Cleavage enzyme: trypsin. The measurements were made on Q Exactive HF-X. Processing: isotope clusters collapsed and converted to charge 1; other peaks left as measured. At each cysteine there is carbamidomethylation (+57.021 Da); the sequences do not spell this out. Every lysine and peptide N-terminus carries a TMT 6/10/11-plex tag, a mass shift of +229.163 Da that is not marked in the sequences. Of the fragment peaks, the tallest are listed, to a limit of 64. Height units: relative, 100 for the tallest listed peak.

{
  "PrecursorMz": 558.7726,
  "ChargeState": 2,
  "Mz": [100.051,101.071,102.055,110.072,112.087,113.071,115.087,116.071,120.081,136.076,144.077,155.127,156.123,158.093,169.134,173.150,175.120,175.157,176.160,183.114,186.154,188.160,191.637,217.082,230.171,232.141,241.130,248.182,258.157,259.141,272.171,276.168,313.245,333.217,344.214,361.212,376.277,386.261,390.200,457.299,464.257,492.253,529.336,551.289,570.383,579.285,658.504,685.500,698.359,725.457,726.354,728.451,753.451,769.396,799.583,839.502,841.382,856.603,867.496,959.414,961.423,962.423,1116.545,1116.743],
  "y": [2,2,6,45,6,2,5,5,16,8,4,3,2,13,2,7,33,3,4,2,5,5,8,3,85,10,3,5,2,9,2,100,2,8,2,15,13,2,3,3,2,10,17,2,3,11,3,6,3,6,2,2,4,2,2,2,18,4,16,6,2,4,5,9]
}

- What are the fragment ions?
  112.087 (immonium R-NH3) | 120.081 (immonium F) | 158.093 (y1-NH3+) | 175.120 (y1+) | 217.082 (int DT) | 230.171 (tag ion) | 258.157 (y2-H2O+) | 259.141 (y2-NH3+) | 276.168 (y2+) | 333.217 (a1+) | 361.212 (b1+) | 464.257 (a2+) | 492.253 (b2+) | 551.289 (a3+) | 579.285 (b3+) | 698.359 (a4+) | 726.354 (b4+) | 841.382 (b5+) | 1116.545 (p+)

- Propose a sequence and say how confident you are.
  MMSFDTR (strong)